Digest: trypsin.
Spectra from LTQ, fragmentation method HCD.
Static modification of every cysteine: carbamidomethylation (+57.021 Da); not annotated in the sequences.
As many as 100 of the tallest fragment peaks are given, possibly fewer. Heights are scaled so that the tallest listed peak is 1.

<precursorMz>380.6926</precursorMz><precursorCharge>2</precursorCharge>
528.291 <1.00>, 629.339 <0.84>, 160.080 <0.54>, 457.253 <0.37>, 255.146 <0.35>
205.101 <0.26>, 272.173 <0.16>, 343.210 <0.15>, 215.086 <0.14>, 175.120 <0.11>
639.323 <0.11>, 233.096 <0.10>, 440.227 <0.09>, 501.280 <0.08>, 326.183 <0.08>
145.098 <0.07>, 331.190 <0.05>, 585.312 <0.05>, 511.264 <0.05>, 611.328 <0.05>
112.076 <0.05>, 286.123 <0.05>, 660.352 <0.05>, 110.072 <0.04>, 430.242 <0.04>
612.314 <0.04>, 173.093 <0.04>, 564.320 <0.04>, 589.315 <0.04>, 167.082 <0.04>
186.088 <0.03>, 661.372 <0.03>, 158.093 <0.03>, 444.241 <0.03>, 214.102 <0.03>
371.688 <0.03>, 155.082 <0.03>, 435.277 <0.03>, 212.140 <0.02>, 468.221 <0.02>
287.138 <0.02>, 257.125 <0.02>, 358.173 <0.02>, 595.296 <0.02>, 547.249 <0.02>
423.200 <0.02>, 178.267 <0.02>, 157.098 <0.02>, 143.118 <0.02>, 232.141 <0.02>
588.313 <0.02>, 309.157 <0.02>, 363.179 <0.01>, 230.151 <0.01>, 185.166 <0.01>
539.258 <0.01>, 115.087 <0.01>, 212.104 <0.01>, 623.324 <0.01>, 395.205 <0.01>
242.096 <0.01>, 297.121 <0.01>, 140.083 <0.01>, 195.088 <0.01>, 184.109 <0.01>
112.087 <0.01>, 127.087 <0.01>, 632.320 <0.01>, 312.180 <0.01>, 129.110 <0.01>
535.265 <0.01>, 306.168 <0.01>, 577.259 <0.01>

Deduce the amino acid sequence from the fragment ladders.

The precursor, m/z 380.6926 with charge state 2+, has neutral mass 759.371 Da.

The y series is read from the C-terminus and starts from water plus a proton (19.018):
y1 175.120: +156.102 = R
y2 272.173: +97.053 = P
y3 343.210: +71.037 = A
y4 457.253: +114.043 = N
y5 528.291: +71.038 = A
y6 629.339: +101.048 = T
Going from the last y ion to the whole peptide (MH+): 131.04 = M

The matched peptide is MTANAPR, calculated mass 759.370 Da.

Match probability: 99%
Peak annotations:
112.09: imm R-17
145.10: TA-28 internal
155.08: TA-18 internal
158.09: y(1)-17
173.09: TA internal
175.12: y(1)
186.09: AN internal
205.10: a(2)
215.09: b(2)-18
233.10: b(2)
255.15: y(2)-17
257.13: ANA internal
272.17: y(2)
286.12: b(3)-18
287.14: TAN internal
306.17: y(6)-18^2+
326.18: y(3)-17
343.21: y(3)
358.17: TANA internal
371.69: prec-18^2+
440.23: y(4)-17
457.25: y(4)
511.26: y(5)-17
528.29: y(5)
611.33: y(6)-18
612.31: y(6)-17
629.34: y(6)